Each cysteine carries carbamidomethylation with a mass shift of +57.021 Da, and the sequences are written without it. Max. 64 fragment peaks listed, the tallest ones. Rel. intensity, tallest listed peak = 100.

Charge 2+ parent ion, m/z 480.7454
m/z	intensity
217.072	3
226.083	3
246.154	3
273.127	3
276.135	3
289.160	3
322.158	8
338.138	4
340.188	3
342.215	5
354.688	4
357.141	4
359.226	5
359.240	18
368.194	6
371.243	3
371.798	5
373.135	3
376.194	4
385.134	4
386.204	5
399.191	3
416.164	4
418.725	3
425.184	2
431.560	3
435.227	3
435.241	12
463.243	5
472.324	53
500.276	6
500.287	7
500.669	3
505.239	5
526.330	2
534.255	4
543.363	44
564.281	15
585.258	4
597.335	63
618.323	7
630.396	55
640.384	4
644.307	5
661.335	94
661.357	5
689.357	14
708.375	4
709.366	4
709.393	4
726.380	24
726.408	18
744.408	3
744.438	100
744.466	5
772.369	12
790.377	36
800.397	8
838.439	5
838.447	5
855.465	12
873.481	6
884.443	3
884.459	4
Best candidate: AVEPELM[Oxidation]R (99%)
Precursor mass error: +1.7 ppm; Cleavages seen: 5 of 7; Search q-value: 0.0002; Species: Brucella abortus; Neutral mass: 959.476 Da
Assigned peaks:
- 661.34: y5
- 597.34: y5-CH4SO
- 790.38: y6
- 726.38: y6-CH4SO
- 564.28: y4
- 435.24: y3
- 772.37: y6-H2O
- 322.16: y2
- 500.29: y4-CH4SO
- 644.31: y5-NH3
- 371.24: y3-CH4SO
- 340.19: int(PEL)
Further peaks fit a co-eluting peptide: SENSALLAR, 2+, precursor 480.76. Ions: y3 359.24, y4 472.32, y5 543.36, y6 630.40, y7 744.44, y8 873.48

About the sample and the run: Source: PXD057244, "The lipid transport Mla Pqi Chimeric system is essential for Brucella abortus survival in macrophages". The sample was prepared from Brucella abortus. Recorded for this sample: material: cell lysate; extract: Strep-tag affinity pull-down of MpcA (MagStrep XT beads). Proteins were proteolysed with trypsin. Instrument | timsTOF Pro.